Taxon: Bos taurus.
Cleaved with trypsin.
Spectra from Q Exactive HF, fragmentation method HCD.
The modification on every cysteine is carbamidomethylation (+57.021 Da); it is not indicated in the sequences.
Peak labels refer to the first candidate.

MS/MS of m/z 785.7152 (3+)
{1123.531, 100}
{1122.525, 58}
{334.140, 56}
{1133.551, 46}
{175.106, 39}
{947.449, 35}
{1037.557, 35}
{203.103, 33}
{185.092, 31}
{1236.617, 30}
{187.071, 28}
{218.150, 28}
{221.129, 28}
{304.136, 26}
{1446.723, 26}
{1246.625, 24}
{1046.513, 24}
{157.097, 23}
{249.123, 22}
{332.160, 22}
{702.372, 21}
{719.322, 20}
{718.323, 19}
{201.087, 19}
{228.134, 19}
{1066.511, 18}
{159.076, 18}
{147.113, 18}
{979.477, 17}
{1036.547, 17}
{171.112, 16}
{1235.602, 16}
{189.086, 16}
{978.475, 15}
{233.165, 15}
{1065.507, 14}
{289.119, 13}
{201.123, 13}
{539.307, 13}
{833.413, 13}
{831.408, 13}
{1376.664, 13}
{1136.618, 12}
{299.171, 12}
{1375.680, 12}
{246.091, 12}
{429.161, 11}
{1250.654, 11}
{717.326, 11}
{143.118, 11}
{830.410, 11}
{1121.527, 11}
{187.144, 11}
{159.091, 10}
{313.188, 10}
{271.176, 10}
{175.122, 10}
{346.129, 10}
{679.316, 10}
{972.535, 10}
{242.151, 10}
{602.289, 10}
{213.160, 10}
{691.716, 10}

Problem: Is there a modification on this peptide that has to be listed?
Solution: No, there is none to report.

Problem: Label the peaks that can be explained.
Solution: a2 (175.106) | y1 (175.122) | b2-H2O (185.092) | b2 (203.103) | y2-NH3 (271.176) | b3-H2O (332.160) | y4 (539.307) | y5 (702.372) | y6 (833.413) | y7 (947.449) | y8 (1046.513) | y9 (1133.551) | y10 (1246.625) | y11 (1375.680) | y12 (1446.723)

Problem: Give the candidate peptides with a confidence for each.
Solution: TTFTDETIAELSVNMYNHLR
Confidence: high

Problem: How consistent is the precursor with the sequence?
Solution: Using the theoretical m/z of 785.7144, one obtains an error of +1.1 ppm.